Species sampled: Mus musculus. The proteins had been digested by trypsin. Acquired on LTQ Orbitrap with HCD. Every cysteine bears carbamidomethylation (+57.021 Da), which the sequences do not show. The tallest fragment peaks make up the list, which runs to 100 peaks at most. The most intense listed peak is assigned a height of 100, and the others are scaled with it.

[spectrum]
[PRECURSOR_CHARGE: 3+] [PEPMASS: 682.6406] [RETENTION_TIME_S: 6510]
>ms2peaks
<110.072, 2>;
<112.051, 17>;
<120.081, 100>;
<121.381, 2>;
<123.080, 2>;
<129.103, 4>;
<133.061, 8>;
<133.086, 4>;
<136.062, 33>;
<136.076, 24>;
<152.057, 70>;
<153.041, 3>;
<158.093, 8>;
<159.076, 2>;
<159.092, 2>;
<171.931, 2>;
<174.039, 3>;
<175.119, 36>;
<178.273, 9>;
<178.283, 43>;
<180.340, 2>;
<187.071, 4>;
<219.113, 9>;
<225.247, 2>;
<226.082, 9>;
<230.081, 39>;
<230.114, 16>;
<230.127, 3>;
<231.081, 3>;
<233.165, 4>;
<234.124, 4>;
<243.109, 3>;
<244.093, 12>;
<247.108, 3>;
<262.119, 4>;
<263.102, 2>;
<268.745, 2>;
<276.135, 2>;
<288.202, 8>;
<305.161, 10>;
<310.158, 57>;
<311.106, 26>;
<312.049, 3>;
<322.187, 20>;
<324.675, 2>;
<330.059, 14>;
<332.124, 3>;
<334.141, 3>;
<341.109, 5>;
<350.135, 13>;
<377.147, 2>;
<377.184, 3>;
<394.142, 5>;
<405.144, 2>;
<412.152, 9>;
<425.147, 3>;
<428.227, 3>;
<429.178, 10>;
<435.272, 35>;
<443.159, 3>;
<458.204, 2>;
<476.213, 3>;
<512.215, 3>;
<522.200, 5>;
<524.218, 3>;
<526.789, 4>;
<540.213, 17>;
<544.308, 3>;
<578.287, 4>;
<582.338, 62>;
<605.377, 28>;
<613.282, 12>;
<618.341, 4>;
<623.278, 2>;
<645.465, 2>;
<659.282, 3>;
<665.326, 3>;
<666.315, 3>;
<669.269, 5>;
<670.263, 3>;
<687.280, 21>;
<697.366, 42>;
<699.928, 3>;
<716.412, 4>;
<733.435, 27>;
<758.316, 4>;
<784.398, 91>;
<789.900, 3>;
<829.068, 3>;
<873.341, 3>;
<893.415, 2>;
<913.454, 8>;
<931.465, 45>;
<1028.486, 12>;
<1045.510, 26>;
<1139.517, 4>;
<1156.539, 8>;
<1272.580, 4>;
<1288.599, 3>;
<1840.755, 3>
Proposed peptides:
1) YM[Oxidation]TQFADQNFSDFLFR 99%
Monoisotopic mass: 2044.8989 Da
Mass error: +0.5 ppm
Intensity explained: 60%
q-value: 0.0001
Neutral mass: 2044.900 Da
Marked peaks: 120.081 -> F immonium, 136.076 -> Y immonium, 158.093 -> y1-NH3, 159.076 -> int AD-CO, 175.119 -> y1, 187.071 -> int AD, 219.113 -> int FA, 230.114 -> int TQ, 234.124 -> int NF-CO, 243.109 -> int QN, 244.093 -> int DQ, 247.108 -> b2-CH4SO, 262.119 -> int NF, 263.102 -> int DF, 276.135 -> int QF, 305.161 -> y2-NH3, 311.106 -> b2, 322.187 -> y2, 332.124 -> int FSD-H2O, 334.141 -> int FAD, 350.135 -> int FSD, 377.147 -> int M[Oxidation]TQ, 377.184 -> int TQF, 394.142 -> b3-H2O, 412.152 -> b3, 435.272 -> y3, 476.213 -> b4-CH4SO, 512.215 -> a4, 522.200 -> b4-H2O, 524.218 -> int M[Oxidation]TQF, 540.213 -> b4, 578.287 -> y9-H2O^2, 582.338 -> y4, 623.278 -> b5-CH4SO, 659.282 -> a5, 669.269 -> b5-H2O, 687.280 -> b5, 697.366 -> y5, 758.316 -> b6, 784.398 -> y6, 873.341 -> b7, 913.454 -> y7-H2O, 931.465 -> y7, 1028.486 -> y8-NH3, 1045.510 -> y8, 1156.539 -> y9-NH3, 1288.599 -> y10